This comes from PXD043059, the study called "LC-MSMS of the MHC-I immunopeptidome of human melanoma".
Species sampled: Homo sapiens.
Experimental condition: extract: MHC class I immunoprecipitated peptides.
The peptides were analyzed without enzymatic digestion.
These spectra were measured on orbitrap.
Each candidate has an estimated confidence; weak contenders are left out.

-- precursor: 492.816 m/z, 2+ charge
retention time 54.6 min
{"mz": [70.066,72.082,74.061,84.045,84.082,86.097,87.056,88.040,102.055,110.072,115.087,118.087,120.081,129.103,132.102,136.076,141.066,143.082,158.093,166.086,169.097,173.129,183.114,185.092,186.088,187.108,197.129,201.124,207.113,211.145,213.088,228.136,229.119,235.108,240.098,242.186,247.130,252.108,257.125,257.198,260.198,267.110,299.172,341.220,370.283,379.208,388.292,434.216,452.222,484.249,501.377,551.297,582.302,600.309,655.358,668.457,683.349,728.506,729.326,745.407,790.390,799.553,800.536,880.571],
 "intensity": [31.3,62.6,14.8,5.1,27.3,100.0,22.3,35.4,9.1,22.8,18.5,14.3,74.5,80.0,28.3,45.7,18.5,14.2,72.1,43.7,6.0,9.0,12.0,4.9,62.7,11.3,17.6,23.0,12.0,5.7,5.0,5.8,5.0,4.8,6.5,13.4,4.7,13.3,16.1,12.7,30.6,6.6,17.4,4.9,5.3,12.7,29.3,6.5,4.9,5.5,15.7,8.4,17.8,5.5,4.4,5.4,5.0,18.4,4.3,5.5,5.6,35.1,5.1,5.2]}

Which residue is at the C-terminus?
Leucine or isoleucine [L/I].

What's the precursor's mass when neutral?
983.617 Da [(m/z − 1.00728) × 2].

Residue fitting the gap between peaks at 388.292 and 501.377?
The distance between the peaks is 113.085, which fits the residue mass of leucine or isoleucine (L/I), 113.084.

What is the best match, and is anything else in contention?
NAANLIKKL
Posterior probability: 0.99

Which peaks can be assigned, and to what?
y1: 132.10
y2: 260.20
y3: 388.29
y4: 501.38
y6: 728.51
b2: 186.09
b3: 257.13
b5: 484.25
y2-H2O: 242.19
y3-H2O: 370.28
b3-NH3: 240.10
a1: 87.06
a2: 158.09
int(ANL): 299.17
int(NLI): 341.22
imm(K-NH3): 84.08
imm(L/I): 86.10

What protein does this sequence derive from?
cGMP-dependent protein kinase 1 (PRKG1, Q13976), residues 586 to 594.

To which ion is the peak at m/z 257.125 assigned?
Assignment for m/z 257.125: b3, i.e. the first 3 residues (NAA), charge 1+.